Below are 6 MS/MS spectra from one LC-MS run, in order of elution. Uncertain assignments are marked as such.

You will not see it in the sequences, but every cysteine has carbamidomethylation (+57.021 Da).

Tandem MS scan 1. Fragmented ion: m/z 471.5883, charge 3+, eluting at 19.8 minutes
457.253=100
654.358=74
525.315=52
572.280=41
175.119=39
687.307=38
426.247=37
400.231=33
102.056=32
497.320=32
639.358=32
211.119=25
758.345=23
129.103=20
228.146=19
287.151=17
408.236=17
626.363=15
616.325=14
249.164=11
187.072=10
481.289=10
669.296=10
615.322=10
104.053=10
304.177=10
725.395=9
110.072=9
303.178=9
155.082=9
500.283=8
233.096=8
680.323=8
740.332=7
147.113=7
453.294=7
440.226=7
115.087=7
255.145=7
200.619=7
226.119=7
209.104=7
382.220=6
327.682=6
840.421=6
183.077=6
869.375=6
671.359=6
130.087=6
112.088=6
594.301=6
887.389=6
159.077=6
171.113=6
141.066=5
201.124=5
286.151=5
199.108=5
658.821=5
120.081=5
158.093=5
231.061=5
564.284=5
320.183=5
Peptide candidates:
1. TGASVQAATLSPGPR, fairly high, 90%
Annotated peaks: Imm-R-NH3 (112.088), b2-H2O (141.066), y1-NH3 (158.093), b2 (159.077), y1 (175.119), y2-NH3 (255.145), y4-H2O (408.236), y4 (426.247), y6 (626.363)

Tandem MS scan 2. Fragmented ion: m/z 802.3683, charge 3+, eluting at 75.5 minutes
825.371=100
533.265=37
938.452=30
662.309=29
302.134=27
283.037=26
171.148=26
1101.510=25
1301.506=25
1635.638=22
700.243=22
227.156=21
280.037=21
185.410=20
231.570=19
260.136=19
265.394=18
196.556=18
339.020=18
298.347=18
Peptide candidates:
1. VVTTGVCQTDNEYLYETEQR, fairly high, 90%
Annotated peaks: a2 (171.148), y4 (533.265), y5 (662.309), y6 (825.371), y7 (938.452), y8 (1101.510)

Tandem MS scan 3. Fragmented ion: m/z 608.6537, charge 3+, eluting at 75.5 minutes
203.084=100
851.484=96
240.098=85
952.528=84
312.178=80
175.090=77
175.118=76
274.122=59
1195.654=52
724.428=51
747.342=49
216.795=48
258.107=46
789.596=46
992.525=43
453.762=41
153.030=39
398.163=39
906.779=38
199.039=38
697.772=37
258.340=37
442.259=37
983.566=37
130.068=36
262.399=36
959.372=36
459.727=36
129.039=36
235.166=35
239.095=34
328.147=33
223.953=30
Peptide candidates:
1. MAAVEQELTQAQLVHR, fairly high, 90%
Annotated peaks: a2 (175.090), y1 (175.118), b2 (203.084), b3 (274.122), y2 (312.178), y7 (851.484), y8 (952.528)

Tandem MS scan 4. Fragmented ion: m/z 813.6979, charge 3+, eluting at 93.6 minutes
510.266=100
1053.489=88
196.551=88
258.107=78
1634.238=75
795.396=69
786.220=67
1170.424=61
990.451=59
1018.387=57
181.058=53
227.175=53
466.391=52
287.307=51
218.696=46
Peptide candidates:
1. LLEQWEEDDDIEEGDLPEHK, low, 60%
2. another sequence or form, low, 40%
Annotated peaks: b2 (227.175), y4 (510.266), y7 (795.396), y9 (1053.489)

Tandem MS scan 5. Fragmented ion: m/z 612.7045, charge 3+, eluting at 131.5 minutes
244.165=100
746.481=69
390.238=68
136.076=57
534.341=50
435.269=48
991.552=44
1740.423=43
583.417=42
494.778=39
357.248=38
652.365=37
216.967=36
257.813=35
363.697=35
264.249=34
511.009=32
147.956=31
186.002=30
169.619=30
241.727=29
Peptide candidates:
1. IIHAVLTDQVYLLLPK, fairly high, 90%
Annotated peaks: Imm-Y (136.076), y2 (244.165), y3 (357.248), internal-YLL (390.238), b4 (435.269), b5 (534.341), y5 (583.417), y6 (746.481), b9 (991.552)

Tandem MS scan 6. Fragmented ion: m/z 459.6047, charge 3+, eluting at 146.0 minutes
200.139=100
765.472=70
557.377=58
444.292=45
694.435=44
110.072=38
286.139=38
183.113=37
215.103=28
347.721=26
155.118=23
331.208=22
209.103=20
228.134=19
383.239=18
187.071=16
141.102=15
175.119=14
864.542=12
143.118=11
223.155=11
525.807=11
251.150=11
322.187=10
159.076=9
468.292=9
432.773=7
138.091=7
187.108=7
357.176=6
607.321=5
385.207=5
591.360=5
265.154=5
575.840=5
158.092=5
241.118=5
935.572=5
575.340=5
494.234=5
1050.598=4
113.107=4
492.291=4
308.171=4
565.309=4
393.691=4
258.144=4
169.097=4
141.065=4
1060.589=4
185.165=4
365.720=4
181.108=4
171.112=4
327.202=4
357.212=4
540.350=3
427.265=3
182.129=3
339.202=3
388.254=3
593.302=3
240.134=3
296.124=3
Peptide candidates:
1. NLVDAVAHILGVR, high, 99%
Annotated peaks: Imm-H (110.072), internal-AV-CO (143.118), y1-NH3 (158.092), internal-DA-CO (159.076), internal-AV (171.112), y1 (175.119), internal-AH-CO (181.108), internal-DA (187.071), internal-VD-CO (187.108), a2 (200.139), internal-AH (209.103), internal-VD (215.103), internal-HI-CO (223.155), b2 (228.134), internal-HI (251.150), internal-VDA (286.139), internal-VAH (308.171), internal-AHI (322.187), b3 (327.202), y3 (331.208), y6²⁺ (347.721), internal-DAVA (357.176), y7²⁺ (383.239), internal-VDAV (385.207), y4-NH3 (427.265), y8²⁺ (432.773), y4 (444.292), y9²⁺ (468.292), y10²⁺ (525.807), y5-NH3 (540.350), y5 (557.377), y11²⁺ (575.340), y11²⁺ 13C (575.840), y6 (694.435), y7 (765.472), y8 (864.542), y9 (935.572), y10 (1050.598)

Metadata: The sample comes from Sparus aurata. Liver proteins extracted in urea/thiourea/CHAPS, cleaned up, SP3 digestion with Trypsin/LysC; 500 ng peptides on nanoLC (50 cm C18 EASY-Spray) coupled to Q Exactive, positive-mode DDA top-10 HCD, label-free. Sample details: material: liver; trial: overcrowding; time: 54 days. Protein cleavage by trypsin. Measurements were performed with Q Exactive as the instrument.